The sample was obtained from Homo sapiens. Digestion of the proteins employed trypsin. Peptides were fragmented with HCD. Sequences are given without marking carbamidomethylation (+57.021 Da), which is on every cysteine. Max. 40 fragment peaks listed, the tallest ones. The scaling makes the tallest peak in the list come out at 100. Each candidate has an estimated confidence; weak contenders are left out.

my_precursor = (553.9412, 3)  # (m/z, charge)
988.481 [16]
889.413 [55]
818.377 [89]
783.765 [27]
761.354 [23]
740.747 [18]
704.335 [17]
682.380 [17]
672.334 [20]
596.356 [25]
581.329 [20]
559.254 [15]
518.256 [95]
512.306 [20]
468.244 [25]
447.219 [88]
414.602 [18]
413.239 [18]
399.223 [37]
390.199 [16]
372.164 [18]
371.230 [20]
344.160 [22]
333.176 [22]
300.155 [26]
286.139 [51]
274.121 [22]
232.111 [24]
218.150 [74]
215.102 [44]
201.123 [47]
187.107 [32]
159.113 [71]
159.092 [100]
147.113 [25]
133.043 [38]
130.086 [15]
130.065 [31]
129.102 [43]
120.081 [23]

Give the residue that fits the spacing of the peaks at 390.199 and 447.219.
The gap comes to 57.020. The residue that fits is glycine (G), residue mass 57.021.

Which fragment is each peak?
y1-H2O = 129.102 | y1-NH3 = 130.086 | Imm-C(cam) = 133.043 | y1 = 147.113 | Imm-W = 159.092 | a2 = 187.107 | y2-NH3 = 201.123 | b2 = 215.102 | y2 = 218.150 | int LC = 274.121 | b3 = 286.139 | int DAI = 300.155 | y3 = 333.176 | y7-NH3++ = 344.160 | a4 = 371.230 | int AGGW = 372.164 | y4 = 390.199 | b4 = 399.223 | int DAIL = 413.239 | y5 = 447.219 | b5 = 512.306 | y6 = 518.256 | b6 = 672.334 | y7 = 704.335 | y8 = 761.354 | y9 = 818.377 | y10 = 889.413 | y11 = 988.481

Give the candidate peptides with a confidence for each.
VDAILCVAGGWAGGN(+0.98)AK 0.99

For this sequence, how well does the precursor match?
m/z (calc) = 553.9435; error = -4.1 ppm.

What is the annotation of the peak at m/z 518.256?
m/z 518.256, ion y6, the last 6 residues (AGGNAK), charge 1+.

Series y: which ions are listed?
y1, y2, y3, y4, y5, y6, y7, y8, y9, y10 and y11.